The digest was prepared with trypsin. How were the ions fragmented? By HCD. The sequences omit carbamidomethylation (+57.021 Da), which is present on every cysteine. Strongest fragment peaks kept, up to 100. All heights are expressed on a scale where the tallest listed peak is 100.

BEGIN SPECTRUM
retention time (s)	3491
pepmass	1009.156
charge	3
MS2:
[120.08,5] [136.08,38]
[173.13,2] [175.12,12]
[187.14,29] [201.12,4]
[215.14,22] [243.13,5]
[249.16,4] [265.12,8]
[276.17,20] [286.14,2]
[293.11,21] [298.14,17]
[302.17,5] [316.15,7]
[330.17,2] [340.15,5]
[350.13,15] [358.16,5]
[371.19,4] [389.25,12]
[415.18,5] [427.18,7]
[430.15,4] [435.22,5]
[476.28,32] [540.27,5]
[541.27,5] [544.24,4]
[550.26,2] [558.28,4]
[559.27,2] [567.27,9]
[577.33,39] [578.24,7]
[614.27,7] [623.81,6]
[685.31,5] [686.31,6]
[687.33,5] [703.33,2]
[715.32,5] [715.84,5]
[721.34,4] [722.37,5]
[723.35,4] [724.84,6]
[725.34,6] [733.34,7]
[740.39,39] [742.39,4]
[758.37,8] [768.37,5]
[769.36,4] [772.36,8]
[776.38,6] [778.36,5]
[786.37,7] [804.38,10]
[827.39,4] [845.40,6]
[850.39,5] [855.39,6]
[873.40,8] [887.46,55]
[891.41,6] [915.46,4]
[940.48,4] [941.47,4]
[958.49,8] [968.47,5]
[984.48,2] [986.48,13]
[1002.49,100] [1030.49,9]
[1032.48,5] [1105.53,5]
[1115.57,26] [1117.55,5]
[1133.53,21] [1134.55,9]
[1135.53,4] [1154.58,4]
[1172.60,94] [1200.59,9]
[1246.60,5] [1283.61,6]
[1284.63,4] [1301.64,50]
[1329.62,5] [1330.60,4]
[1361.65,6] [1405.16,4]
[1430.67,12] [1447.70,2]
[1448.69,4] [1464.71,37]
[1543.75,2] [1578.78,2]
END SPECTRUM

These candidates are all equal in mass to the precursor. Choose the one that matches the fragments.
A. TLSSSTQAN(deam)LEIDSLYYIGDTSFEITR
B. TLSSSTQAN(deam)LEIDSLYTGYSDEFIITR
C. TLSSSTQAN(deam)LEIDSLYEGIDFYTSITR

C fits best. In terms of matched b and y ions, the counts are 14 for A, 14 for B and 20 for C.

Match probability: 99%
Assigned peaks:
y8	1002.49
y10	1172.60
y7	887.46
y11	1301.64
y6	740.39
y5	577.33
Imm-Y	136.08
y12	1464.71
y4	476.28
a2	187.14
y9	1115.57
b2	215.14
YE internal	293.11
b11	1133.53
y2	276.17
IDS-H2O internal	298.14
YEG internal	350.13
b10-H2O	986.48
b14-H2O	1430.67
y1	175.12
y3	389.25
b8-H2O	758.37
YT internal	265.12
b9-H2O	873.40
IDS internal	316.15
b8	776.38
b9	891.41
y11-H2O	1283.61
b13	1361.65
b12	1246.60
N(deam)LE internal	358.16
b7-H2O	687.33
EGID internal	415.18
Imm-F	120.08
y7-H2O(2+)	435.22
LE internal	243.13
a11	1105.53
N(deam)LE-H2O internal	340.15
b3	302.17
LS internal	201.12
b14	1448.69
b4-H2O	371.19
y10-H2O	1154.58
GID internal	286.14
b15-H2O	1543.75
b6-H2O	559.27
LS-CO internal	173.13
y8-H2O	984.48